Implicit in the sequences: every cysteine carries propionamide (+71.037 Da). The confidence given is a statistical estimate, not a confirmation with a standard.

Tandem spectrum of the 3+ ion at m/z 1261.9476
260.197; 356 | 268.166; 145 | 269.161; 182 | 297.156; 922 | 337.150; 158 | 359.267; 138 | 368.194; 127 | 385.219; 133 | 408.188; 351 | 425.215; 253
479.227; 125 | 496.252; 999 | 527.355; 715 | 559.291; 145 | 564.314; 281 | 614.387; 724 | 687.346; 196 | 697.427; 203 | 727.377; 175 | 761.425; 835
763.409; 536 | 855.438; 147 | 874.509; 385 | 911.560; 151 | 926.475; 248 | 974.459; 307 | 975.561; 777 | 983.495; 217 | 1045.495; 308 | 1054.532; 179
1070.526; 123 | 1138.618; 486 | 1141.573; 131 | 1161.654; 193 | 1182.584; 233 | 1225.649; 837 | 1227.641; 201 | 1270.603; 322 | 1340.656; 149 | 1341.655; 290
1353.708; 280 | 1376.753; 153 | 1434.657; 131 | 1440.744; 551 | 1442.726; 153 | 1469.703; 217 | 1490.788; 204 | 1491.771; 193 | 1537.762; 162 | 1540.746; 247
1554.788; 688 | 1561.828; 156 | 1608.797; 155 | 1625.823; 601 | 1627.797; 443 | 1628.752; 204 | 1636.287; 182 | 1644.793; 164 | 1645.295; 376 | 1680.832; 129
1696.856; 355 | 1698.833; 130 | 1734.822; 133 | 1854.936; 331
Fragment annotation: 260.20 is y2, 359.27 is y3, 527.36 is y5, 614.39 is y6, 761.43 is y7, 874.51 is y8, 975.56 is y9, 1138.62 is y10, 1225.65 is y11, 1353.71 is y12, 1440.74 is y13, 1554.79 is y14, 1625.82 is y15, 1696.86 is y16, 1854.94 is y18, 1644.79 is y32²⁺, 297.16 is b3, 425.22 is b5, 496.25 is b6, 763.41 is b9, 926.48 is b10, 1054.53 is b11, 1182.58 is b12, 1340.66 is b14, 1469.70 is b15, 1540.75 is b16, 697.43 is y7-CH4SO, 911.56 is y9-CH4SO, 1161.65 is y11-CH4SO, 1376.75 is y13-CH4SO, 1490.79 is y14-CH4SO, 1537.76 is y14-NH3, 1561.83 is y15-CH4SO, 1608.80 is y15-NH3, 1070.53 is y21-NH3²⁺, 1636.29 is y32-NH3²⁺, 337.15 is b4-NH3, 408.19 is b5-NH3, 479.23 is b6-NH3, 269.16 is a3, 268.17 is internal PGI, 559.29 is internal PGIYQ, 687.35 is internal PGIYQQ, 1645.30 is y32²⁺ M+1
Proposed peptide: AQPGAAPGIYQQSAEASSSQGTAANSQSYTIM(ox)SPAVLK [firm]
Modified residues: oxidation on M32; Molecular formula: C160H255N45O59S; Mass error: +4.0 ppm; Explained intensity: 79%; Backbone bonds with an ion: 25 of 37; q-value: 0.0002; Protein match: RNA-binding protein 10 (RBM10, P98175); Location: 499-536; Taxon: Homo sapiens; Neutral mass: 3782.821 Da; Residues whose order the peaks leave open: A1-P3, G4-A5, P7-I9, S13-A14, S17-Q20, G21-T22, P34-A35, L37-K38

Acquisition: The analysed material came from Homo sapiens. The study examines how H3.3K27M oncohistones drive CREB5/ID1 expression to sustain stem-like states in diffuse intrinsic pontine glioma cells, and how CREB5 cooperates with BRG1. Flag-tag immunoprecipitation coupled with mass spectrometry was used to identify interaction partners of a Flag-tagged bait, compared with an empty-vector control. The sample: material: anti-Flag immunoprecipitate from whole-cell lysate; extract: Flag affinity pull-down, SDS-PAGE gel bands. Proteolytic enzyme: trypsin. The instrument in this experiment was Q Exactive HF; ions were fragmented by HCD.